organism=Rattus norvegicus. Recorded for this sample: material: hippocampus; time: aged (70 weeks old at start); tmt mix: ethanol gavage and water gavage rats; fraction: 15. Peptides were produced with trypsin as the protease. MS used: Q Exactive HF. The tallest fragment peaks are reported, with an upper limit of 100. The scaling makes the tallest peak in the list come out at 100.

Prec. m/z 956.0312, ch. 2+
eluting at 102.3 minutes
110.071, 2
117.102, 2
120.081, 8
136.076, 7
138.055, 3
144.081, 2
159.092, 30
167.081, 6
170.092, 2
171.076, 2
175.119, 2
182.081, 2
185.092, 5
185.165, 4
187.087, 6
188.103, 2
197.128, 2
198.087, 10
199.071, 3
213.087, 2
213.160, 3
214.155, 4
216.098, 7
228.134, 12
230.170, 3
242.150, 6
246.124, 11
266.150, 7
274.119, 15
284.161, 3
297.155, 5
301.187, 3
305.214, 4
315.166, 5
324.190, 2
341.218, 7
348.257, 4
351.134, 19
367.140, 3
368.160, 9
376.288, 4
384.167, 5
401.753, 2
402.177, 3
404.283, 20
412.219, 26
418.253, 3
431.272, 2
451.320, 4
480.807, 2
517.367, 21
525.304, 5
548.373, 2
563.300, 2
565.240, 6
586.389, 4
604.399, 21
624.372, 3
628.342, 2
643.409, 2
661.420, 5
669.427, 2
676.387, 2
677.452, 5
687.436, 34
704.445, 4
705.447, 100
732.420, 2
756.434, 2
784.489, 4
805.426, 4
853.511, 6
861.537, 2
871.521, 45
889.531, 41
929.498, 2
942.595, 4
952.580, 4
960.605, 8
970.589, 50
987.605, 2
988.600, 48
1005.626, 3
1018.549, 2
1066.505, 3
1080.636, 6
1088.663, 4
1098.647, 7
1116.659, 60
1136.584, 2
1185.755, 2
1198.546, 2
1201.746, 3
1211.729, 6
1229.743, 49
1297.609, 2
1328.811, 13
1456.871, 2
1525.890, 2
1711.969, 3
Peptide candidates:
- [TMTpro]-VLSTPSVQLVQSWY (high, 99%)
Bonds covered: 12 of 13 | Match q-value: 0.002 | Protein's organism: Rattus norvegicus | Precursor neutral mass: 1910.048 Da | Termini: one end was not made by the enzyme
Labelled peaks: 136.076 (imm. Y), 159.092 (imm. W), 167.081 (internal PS-H2O), 182.081 (y1+), 185.092 (internal PS), 185.165 (internal LV-CO), 188.103 (internal QS-CO), 198.087 (internal QS-H2O), 213.160 (internal LV), 214.155 (internal QL-CO), 216.098 (internal QS), 228.134 (internal VQ), 242.150 (internal QL), 246.124 (internal SW-CO), 266.150 (internal PSV-H2O), 274.119 (internal SW), 284.161 (internal PSV), 297.155 (internal SVQ-H2O), 305.214 (tag ion), 315.166 (internal SVQ), 341.218 (internal VQL), 368.160 (y2+), 376.288 (a1+), 384.167 (internal QSW-H2O), 402.177 (internal QSW), 404.283 (b1+), 412.219 (internal PSVQ), 517.367 (b2+), 525.304 (internal PSVQL), 565.240 (y4-H2O+), 586.389 (b3-H2O+), 604.399 (b3+), 624.372 (internal PSVQLV), 677.452 (a4+), 687.436 (b4-H2O+), 705.447 (b4+), 784.489 (b5-H2O+), 861.537 (a6+), 871.521 (b6-H2O+), 889.531 (b6+), 960.605 (a7+), 970.589 (b7-H2O+), 988.600 (b7+), 1088.663 (a8+), 1098.647 (b8-H2O+), 1116.659 (b8+), 1201.746 (a9+), 1211.729 (b9-H2O+), 1229.743 (b9+), 1328.811 (b10+), 1456.871 (b11+), 1525.890 (b12-H2O+), 1711.969 (b13-H2O+)